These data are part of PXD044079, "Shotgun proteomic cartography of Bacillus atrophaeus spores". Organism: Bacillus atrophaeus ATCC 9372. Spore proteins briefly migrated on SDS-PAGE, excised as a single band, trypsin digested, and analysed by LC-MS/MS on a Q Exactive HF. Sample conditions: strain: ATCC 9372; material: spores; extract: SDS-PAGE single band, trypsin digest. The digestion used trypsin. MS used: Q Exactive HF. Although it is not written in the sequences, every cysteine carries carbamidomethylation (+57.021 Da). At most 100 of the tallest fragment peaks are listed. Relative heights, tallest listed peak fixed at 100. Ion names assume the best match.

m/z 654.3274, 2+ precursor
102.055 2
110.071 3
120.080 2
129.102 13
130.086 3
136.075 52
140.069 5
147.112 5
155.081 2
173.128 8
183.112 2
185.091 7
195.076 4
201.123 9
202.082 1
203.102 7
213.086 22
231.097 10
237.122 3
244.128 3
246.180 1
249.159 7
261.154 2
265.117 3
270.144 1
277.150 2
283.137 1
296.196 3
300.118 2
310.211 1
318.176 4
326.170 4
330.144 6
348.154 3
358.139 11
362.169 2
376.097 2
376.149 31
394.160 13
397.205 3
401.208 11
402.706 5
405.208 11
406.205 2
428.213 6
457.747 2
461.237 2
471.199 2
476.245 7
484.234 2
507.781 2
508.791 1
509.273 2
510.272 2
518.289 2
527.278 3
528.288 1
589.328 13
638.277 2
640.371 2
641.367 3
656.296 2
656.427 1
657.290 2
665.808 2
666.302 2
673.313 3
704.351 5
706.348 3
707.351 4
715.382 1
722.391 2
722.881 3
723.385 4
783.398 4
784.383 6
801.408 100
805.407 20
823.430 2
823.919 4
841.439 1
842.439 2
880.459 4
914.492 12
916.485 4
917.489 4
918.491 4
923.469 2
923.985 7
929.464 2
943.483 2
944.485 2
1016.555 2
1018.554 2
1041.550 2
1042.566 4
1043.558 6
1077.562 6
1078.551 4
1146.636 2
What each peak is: a1 102.055; y1-H2O 129.102; y1-NH3 130.086; immonium Y 136.075; y1 147.112; a2 203.102; b2-H2O 213.086; b2 231.097; TY-CO internal 237.122; y2-NH3 244.128; y2 261.154; TY internal 265.117; y3 318.176; LPD internal 326.170; b3-H2O 376.149; b3 394.160; PDLA internal 397.205; y8^2+ 401.208; y4 405.208; y9^2+ 457.747; y5 476.245; y6 589.328; y7 704.351; y8-H2O 783.398; y8-NH3 784.383; y8 801.408; y9 914.492; y10 1077.562
Best match: ETYLPDLASGNK
Probability: 0.99
Theoretical neutral mass: 1306.6405 Da; Share of listed intensity explained: 60%; Cleavages seen: 10 of 11; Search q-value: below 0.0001; Protein: FAD dependent acyl-CoA dehydrogenase (BATR1942_14330, A0ABN3ZFG1); Species: Bacillus atrophaeus; Stretches of unproven order: E1-T2
Apparently also in the isolation window: ISISNPSDKVLPGMNASVK (3+), giving b2 201.123; y2 246.180; y5 518.289; y7 706.348; y9 916.485; b10 1041.550